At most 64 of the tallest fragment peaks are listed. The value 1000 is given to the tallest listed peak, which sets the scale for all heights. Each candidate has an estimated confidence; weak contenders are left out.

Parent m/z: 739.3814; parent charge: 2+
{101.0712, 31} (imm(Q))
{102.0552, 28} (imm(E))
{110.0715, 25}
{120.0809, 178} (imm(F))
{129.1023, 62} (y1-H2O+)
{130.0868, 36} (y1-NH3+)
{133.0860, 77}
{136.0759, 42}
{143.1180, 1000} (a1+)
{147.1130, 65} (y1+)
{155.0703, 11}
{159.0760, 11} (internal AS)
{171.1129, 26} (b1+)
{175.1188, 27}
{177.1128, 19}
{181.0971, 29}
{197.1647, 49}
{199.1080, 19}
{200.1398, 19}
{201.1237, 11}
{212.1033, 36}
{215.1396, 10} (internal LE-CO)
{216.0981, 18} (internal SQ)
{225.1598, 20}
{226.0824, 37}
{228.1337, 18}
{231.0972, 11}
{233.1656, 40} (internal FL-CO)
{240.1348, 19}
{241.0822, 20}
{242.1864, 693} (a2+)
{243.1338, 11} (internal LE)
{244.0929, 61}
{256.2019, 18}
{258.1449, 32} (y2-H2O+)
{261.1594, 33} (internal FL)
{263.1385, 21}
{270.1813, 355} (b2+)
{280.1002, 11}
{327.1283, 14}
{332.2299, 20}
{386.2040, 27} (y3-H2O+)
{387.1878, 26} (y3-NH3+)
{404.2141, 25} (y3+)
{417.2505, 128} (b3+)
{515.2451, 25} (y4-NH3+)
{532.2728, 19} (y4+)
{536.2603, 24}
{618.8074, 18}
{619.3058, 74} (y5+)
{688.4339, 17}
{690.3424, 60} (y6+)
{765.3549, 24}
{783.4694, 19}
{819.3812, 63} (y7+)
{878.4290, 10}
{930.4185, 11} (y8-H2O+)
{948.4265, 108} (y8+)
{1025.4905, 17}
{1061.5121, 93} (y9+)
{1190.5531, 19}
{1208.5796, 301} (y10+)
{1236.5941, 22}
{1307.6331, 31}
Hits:
1) [Carbamidomethyl]-IVFLEEASQQEK, 0.85
Modified residues: carbamidomethylation on the N-terminus; Calculated monoisotopic mass: 1476.7460 Da; Error: +1.5 ppm; Share of listed intensity explained: 81%; Bond coverage: 10 of 11; Protein's organism: Homo sapiens; Neutral mass: 1476.748 Da; Residues the ladder does not order: Q10-E11

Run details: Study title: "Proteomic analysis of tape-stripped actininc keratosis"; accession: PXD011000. Origin (species): Homo sapiens. Experimental condition: material: skin stratum corneum (tape strip); clinical group: actinic keratosis lesion. The protease here was trypsin. MS instrument: Q Exactive | fragmentation: HCD.